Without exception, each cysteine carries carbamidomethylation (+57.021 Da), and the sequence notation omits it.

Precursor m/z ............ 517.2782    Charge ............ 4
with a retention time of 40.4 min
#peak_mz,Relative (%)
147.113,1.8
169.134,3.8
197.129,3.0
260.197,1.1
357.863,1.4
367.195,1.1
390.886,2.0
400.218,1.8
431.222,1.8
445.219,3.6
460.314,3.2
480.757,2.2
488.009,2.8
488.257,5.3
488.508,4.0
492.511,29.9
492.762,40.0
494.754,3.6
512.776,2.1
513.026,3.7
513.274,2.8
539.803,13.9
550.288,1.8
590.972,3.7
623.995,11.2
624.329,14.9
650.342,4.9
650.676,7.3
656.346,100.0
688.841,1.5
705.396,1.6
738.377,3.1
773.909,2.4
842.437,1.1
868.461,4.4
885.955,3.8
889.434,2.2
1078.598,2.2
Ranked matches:
1) VPVSHSFPHPLYNMSLLK, 0.99
Chemical formula: C97H148N24O24S
Precursor mass error: +0.9 ppm
Intensity explained: 86%
Order taken from the database: S6-H9, P10-L11, S15-L16
Assigned peaks: 656.346 is y17^3+ | 492.762 is y17^4+ isotope | 492.511 is y17^4+ | 624.329 is y16^3+ isotope | 539.803 is y9^2+ | 623.995 is y16^3+ | 868.461 is y7 | 169.134 is a2 | 885.955 is y15^2+ | 590.972 is y15^3+ | 513.026 is precursor-17^4+ | 494.754 is b9^2+ | 460.314 is y4 | 738.377 is b13^2+ | 197.129 is b2 | 513.274 is precursor-17^4+ isotope | 773.909 is y13^2+ | 1078.598 is y9 | 512.776 is precursor-18^4+ | 147.113 is y1 | 400.218 is b11^3+ | 705.396 is y6 | 260.197 is y2 | 842.437 is y14^2+

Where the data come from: The sample: run type: standard. Acquired with HCD fragmentation. The peptides are synthetic standards.